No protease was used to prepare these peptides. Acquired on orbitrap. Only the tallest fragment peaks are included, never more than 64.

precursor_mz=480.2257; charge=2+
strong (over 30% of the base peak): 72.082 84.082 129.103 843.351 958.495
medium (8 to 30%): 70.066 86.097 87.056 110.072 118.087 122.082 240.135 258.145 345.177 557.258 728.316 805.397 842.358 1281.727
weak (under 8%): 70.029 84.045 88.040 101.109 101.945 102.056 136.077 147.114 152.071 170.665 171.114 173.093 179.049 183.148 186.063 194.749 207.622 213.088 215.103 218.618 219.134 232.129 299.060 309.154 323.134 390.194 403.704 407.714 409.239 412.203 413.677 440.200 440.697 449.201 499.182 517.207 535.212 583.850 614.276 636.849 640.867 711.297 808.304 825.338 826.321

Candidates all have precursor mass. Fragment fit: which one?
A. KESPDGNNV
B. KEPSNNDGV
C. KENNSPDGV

Option A.

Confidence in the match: 99%
Peaks accounted for: immonium P at 70.066 | immonium V at 72.082 | immonium E-H2O at 84.045 | immonium K-NH3 at 84.082 | immonium N at 87.056 | immonium D at 88.040 | a1 at 101.109 | immonium E at 102.056 | y1 at 118.087 | y2-NH3 at 215.103 | y2 at 232.129 | b2-H2O at 240.135 | b2 at 258.145 | b3 at 345.177 | b5 at 557.258 | b6 at 614.276 | b7-NH3 at 711.297 | b7 at 728.316 | b8-NH3 at 825.338 | b8 at 842.358